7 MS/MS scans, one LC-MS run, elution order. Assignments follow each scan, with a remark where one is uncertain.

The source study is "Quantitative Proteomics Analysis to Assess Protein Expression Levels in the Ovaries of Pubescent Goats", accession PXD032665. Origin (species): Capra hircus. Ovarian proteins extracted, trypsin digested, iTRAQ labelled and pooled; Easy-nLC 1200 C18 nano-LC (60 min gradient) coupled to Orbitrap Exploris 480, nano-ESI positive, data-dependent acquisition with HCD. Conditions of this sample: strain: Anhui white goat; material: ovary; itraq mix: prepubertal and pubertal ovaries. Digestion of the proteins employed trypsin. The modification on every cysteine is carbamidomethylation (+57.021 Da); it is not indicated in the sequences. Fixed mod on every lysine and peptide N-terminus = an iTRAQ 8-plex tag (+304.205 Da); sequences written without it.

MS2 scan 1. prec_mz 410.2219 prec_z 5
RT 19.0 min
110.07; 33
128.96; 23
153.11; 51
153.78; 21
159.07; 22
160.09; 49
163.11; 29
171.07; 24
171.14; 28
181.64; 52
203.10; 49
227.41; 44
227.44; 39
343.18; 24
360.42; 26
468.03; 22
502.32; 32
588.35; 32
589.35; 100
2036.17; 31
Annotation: no assignments
Leading candidate: unassigned

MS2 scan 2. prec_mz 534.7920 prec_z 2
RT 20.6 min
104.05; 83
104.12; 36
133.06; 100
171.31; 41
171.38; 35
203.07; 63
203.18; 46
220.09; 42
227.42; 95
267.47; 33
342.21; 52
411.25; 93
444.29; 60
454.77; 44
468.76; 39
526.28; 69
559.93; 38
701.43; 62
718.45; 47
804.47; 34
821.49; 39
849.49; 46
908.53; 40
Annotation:
| m/z | ion |
|---|---|
| 133.06 | y1+ |
| 104.05 | imm(M) |
| 526.28 | p-NH3++ |
| 203.07 | y2-NH3+ |
| 701.43 | b4-NH3+ |
| 718.45 | b4+ |
| 849.49 | b5+ |
| 220.09 | y2+ |
| 821.49 | a5+ |
| 468.76 | b6++ |
Leading candidate: RVTGMSN
Posterior probability: 0.50

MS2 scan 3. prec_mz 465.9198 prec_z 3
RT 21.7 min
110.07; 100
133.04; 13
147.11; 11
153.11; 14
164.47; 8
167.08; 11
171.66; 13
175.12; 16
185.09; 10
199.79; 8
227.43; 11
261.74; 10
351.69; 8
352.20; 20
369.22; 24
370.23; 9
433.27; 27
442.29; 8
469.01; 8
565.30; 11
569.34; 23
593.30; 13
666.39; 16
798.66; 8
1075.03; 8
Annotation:
| m/z | ion |
|---|---|
| 110.07 | imm(H) |
| 433.27 | b1+ |
| 369.22 | y3+ |
| 569.34 | y5+ |
| 352.20 | y3-NH3+ |
| 175.12 | y1+ |
| 666.39 | y6+ |
| 133.04 | imm(C(cam)) |
| 593.30 | b2+ |
| 167.08 | internal-PS-H2O |
| 565.30 | a2+ |
| 185.09 | internal-PS |
Leading candidate: QCHPSLPPR
Posterior probability: 0.90
Calculated monoisotopic mass: 1394.7396 Da; Precursor error: -1.4 ppm

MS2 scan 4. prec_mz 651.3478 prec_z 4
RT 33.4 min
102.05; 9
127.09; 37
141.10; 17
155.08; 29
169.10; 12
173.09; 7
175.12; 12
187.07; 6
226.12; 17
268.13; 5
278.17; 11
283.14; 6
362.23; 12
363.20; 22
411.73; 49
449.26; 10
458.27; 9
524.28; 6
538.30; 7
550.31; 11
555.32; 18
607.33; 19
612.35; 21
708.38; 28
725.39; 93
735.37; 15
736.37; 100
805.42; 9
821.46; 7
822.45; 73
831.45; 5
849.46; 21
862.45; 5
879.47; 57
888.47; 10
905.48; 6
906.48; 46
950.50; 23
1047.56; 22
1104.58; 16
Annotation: no assignments
Leading candidate: no confident match

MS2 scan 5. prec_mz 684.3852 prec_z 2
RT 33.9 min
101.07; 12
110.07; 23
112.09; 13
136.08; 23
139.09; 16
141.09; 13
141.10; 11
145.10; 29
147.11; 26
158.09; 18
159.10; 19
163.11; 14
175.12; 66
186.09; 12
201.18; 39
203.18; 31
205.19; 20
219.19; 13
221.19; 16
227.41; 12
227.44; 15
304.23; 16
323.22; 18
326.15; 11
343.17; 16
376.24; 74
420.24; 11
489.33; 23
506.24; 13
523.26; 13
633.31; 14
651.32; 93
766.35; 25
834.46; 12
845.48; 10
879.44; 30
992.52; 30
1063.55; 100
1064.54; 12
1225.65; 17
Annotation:
| m/z | ion |
|---|---|
| 651.32 | y5+ |
| 376.24 | b1+ |
| 175.12 | y1+ |
| 879.44 | y7+ |
| 992.52 | y8+ |
| 766.35 | y6+ |
| 489.33 | b2+ |
| 136.08 | imm(Y) |
| 158.09 | y1-NH3+ |
| 343.17 | y3-NH3+ |
| 523.26 | y4+ |
| 112.09 | imm(R-NH3) |
| 506.24 | y4-NH3+ |
| 101.07 | imm(Q) |
| 186.09 | internal-GQ |
Leading candidate: AIIDQYGQR
Posterior probability: 0.85
Calculated monoisotopic mass: 1366.7512 Da; Precursor error: +3.4 ppm

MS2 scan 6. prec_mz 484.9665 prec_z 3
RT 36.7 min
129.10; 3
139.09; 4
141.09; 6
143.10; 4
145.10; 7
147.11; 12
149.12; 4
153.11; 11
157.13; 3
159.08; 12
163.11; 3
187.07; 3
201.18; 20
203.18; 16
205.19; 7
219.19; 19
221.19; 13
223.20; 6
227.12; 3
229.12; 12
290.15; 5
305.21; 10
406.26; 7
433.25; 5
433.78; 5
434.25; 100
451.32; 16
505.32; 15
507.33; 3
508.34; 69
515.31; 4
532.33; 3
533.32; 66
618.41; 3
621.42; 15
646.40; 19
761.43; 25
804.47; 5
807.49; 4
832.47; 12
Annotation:
| m/z | ion |
|---|---|
| 533.32 | b2+ |
| 761.43 | b4+ |
| 646.40 | b3+ |
| 451.32 | y1+ |
| 505.32 | a2+ |
| 305.21 | whole tag |
| 807.49 | y4+ |
| 515.31 | b2-H2O+ |
| 618.41 | a3+ |
Leading candidate: VEIDQLK
Posterior probability: 0.35
Competing matches: VELDQLK - 0.10; DLLQDLK - 0.05

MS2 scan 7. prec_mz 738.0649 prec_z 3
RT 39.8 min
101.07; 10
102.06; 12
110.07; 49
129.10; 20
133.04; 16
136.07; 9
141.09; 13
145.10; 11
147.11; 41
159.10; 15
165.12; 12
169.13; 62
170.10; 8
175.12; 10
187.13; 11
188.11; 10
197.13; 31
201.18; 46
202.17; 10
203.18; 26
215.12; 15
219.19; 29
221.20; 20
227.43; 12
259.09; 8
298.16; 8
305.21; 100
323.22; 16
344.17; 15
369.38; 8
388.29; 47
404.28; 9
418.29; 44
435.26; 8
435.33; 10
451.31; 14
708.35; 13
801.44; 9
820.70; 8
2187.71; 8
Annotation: no assignments
Leading candidate: not identified